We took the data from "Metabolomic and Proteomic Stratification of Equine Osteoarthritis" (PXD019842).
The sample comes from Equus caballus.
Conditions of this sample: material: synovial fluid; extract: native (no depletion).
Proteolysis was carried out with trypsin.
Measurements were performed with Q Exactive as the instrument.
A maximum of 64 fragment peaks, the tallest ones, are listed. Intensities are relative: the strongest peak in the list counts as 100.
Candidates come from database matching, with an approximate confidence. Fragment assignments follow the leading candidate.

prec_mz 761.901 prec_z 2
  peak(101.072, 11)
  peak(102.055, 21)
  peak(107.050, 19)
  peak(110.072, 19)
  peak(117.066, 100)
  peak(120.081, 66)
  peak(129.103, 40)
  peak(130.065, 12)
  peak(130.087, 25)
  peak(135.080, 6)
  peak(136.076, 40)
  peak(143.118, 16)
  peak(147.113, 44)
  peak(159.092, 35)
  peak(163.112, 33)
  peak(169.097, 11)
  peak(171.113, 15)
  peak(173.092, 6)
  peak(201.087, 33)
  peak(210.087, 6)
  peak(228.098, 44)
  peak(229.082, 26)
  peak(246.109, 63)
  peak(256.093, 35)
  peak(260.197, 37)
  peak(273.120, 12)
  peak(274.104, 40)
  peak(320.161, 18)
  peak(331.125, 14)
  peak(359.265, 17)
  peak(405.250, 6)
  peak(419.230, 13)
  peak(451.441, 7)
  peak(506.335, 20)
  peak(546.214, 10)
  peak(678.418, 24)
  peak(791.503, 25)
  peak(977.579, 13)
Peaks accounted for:
a1	117.066
immonium F	120.081
a2	246.109
y1	147.113
y1-H2O	129.103
b2	274.104
y2	260.197
immonium W	159.092
b2-H2O	256.093
y1-NH3	130.087
y7	791.503
y6	678.418
immonium E	102.055
y4	506.335
int TAF	320.161
y3	359.265
b3	331.125
int TAFV	419.230
y8	977.579
int GNT	273.120
b5	546.214
int TA	173.092
Proposed peptides:
  (cam)-SEGNTWLTAFVLK, probability 70%
  something else, probability 30%
Neutral mass: 1521.787 Da